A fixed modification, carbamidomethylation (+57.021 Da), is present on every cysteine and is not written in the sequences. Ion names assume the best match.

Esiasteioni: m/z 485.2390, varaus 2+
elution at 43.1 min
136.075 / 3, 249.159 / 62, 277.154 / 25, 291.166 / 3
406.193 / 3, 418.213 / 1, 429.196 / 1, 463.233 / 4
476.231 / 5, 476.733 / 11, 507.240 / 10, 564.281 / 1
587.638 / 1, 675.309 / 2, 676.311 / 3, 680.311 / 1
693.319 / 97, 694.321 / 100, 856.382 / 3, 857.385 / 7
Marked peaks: 291.166 y3+ | 406.193 y4+ | 507.240 y5+ | 693.319 y6+ | 856.382 y7+ | 277.154 b2+ | 463.233 b3+ | 564.281 b4+ | 675.309 y6-H2O+ | 249.159 a2+ | 476.231 parent-H2O++ | 136.075 Y immonium
Suggested sequence: IYWTDSGK
Probability correct: 99%
Modified residues: none; Elemental formula: C45H64N10O14; Calculated monoisotopic mass: 968.4603 Da; Mass error: +3.2 ppm; Matched intensity: 63%; Protein: Pro-epidermal growth factor (Egf, P01132); Location: 575-582; Observed mass: 968.463 Da

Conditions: Sample origin: Mus musculus. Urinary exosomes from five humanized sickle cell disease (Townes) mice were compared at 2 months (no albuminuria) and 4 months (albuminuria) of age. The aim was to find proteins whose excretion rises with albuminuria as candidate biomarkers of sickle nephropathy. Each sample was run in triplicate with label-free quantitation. Recorded for this sample: genotype: humanized sickle cell disease (Townes); material: urinary exosomes. Proteolytic enzyme: trypsin. Instrument: LTQ Orbitrap, CID.